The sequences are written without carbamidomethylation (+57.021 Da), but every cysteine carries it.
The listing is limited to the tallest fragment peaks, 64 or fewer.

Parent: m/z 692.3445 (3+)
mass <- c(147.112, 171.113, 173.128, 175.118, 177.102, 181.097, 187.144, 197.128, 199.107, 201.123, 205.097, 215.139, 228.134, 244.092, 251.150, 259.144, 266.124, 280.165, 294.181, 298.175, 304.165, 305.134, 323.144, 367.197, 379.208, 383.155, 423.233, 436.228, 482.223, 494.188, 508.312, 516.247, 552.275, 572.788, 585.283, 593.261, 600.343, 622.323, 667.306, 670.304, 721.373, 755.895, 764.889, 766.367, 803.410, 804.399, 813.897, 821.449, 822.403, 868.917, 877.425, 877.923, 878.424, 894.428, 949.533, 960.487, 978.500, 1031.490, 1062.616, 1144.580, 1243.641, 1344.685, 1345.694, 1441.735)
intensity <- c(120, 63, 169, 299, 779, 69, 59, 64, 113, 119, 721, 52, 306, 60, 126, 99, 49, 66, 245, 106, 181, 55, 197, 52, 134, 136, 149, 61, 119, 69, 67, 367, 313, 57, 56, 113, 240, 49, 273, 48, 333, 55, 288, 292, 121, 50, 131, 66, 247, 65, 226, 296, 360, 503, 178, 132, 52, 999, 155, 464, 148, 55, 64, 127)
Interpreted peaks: 175.118 [y1 +R] | 423.233 [y3 +TF] | 552.275 [y4 +E] | 667.306 [y5 +D] | 766.367 [y6 +V] | 894.428 [y7 +Q] | 1031.490 [y8 +H] | 516.247 [y8 2+] | 1144.580 [y9 +I] | 572.788 [y9 2+] | 1243.641 [y10 +V] | 622.323 [y10 2+] | 1344.685 [y11 +T] | 1441.735 [y12 +P] | 721.373 [y12 2+] | 764.889 [y13 2+ +S] | 822.403 [y14 2+ +D] | 205.097 [b2 +GF] | 304.165 [b3 +V] | 877.425 [b16 2+] | 813.897 [y14-NH3 2+] | 877.923 [y15-NH3 2+] | 177.102 [a2] | 171.113 [int. PT-CO] | 173.128 [int. TV-CO] | 181.097 [int. PT-H2O] | 199.107 [int. PT] | 201.123 [int. TV] | 228.134 [int. VQ] | 244.092 [int. QD] | 251.150 [int. IH] | 266.124 [int. HQ] | 280.165 [int. PTV-H2O] | 298.175 [int. PTV] | 379.208 [int. IHQ] | 878.424 [y15-NH3 2+ isotope] | 1345.694 [y11 isotope]
Candidate: GFVQDSPTVIHQVDETFR
Confidence in the match: confident, 99%
Lower-ranked matches: -
Elemental formula: C92H139N25O30; Calculated mass: 2074.0120 Da; Precursor mass error: -0.1 ppm; Bond coverage: 16 of 17; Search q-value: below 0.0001; Source protein: Protein OSCP1 (Oscp1, Q8BHW2); Taxon: Mus musculus

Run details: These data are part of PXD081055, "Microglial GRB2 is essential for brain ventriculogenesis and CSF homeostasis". The material is from Mus musculus. Conditions of this sample: material: whole brain; genotype: microglia-specific Grb2 knockout (Cx3cr1-Cre Grb2 fl/fl); health: hydrocephalus. Digestion protease: trypsin. These are HCD spectra acquired on Q Exactive Plus.